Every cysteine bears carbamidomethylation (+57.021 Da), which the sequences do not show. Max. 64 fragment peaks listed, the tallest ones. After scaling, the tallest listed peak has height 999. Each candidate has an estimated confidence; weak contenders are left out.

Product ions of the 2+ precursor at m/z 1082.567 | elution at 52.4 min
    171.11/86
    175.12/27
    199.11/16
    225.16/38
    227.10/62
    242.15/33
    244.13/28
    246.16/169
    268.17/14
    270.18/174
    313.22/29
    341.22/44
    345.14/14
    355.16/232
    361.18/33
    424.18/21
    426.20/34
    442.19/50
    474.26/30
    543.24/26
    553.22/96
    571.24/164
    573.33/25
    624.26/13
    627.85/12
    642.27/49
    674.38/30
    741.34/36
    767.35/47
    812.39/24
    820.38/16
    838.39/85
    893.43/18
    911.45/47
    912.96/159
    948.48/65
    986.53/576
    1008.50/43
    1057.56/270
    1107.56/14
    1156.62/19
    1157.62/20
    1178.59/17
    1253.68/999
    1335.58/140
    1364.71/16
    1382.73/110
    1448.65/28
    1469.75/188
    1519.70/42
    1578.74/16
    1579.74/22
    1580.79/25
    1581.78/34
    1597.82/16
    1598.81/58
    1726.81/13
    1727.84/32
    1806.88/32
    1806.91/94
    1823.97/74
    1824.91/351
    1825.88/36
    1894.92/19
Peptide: VAVAPEQSEPVAPSQTVLDAR (99%)
Mods: none | Elemental formula: C93H154N26O33 | Protein: Sulfite reductase [NADPH] subunit beta (SMACR_07163, A0A8S8ZTY8) | Species: Sordaria macrospora | Measured neutral mass: 2163.119 Da
Annotated peaks: y12+ at 1253.68 | y9+ at 986.53 | y10+ at 1057.56 | int(PEQ) at 355.16 | y14+ at 1469.75 | b3+ at 270.18 | y2+ at 246.16 | int(PEQSE) at 571.24 | y13+ at 1382.73 | b2+ at 171.11 | int(PE) at 227.10 | int(PEQS) at 442.19 | b9+ at 911.45 | b4+ at 341.22 | b10+ at 1008.50 | y15-NH3+ iso1 at 1581.78 | int(APEQ) at 426.20 | int(AVA) at 242.15 | y3+ at 361.18 | y17-NH3+ at 1806.88 | y4+ at 474.26 | y6+ at 674.38 | a4+ at 313.22 | y1+ at 175.12 | y5+ at 573.33 | y15-NH3+ at 1580.79 | y11+ iso1 at 1157.62 | y11+ at 1156.62 | b9-H2O+ at 893.43 | b12+ at 1178.59 | y13-H2O+ at 1364.71 | int(PE-CO) at 199.11 | y15+ at 1597.82 | b11+ at 1107.56 | int(VAP) at 268.17 | int(EQS) at 345.14

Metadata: This sample is of Sordaria macrospora origin. Sample details: strain: R19027 (wild type); genotype: wild type; genome: PRJNA391581; material: mycelium; time: 7 days; medium: BMM liquid medium; method: trypsin digestion, pH 8. Proteolysis: trypsin.